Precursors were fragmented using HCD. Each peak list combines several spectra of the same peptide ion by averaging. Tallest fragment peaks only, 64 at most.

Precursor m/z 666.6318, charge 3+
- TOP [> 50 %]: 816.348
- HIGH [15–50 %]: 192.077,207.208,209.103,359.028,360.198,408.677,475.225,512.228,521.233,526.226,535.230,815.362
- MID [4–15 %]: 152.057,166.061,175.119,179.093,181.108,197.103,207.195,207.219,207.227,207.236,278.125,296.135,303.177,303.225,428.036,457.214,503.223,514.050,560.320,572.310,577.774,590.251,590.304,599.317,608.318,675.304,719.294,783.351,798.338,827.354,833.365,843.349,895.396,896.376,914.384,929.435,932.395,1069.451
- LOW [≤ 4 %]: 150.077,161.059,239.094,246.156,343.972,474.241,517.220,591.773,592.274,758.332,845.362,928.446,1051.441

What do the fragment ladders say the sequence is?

The precursor m/z of 666.6318 at charge 3+ translates to a neutral mass of 1996.874 Da.

For the y series, read from the C-terminus and start from water plus a proton (19.018):
y1 175.119: +156.101 = R
y2 246.156: +71.037 = A
y3 360.198: +114.042 = N
y4 475.225: +115.027 = tentatively D
y5 590.251: +115.026 = D
y6 719.294: +129.043 = E
y7 816.348: +97.054 = P
y8 929.435: +113.087 = L/I
Whole peptide (MH+) minus the last y ion: 1068.45 = an unread stretch

b series, N-terminal residue first, counted from a proton (1.007):
b2 209.103: +208.096 = perhaps A + H (order unknown)
b3 296.135: +87.032 = S
b(n) 758.332: +462.197 = an unread stretch
b(n) 845.362: +87.030 = S
b(n) 932.395: +87.033 = S
b(n) 1069.451: +137.056 = H

Together the steps give [208.096]S[462.197]SSHLPED[115.027]NAR, with each open stretch written as its mass. Mass does not tell L from I, so L stands for either.

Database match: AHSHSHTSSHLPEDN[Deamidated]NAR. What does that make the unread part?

208.096: AH, 208.096 by calculation
462.197: HSHT, 462.198 by calculation
115.027: N[Deamidated], 115.027 by calculation
Total: 1996.874 Da calculated, 1996.874 Da from the precursor.

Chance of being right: 95%
Annotated peaks: y1 (175.12); a2 (181.11); b2 (209.10); y2 (246.16); b3-H2O (278.13); b3 (296.14); y3 (360.20); y7(2+) (408.68); y4-H2O (457.21); y4 (475.23); b10-H2O(2+) (526.23); b10(2+) (535.23); y5 (590.25); b11(2+) (591.77); b11(2+) M+1 (592.27); y6 (719.29); b7 (758.33); y14(2+) (783.35); y7-H2O (798.34); y7 (816.35); b8-H2O (827.35); b8 (845.36); y16(2+) (895.40); b9-H2O (914.38); y8 (929.44); b9 (932.40); b10-H2O (1051.44); b10 (1069.45)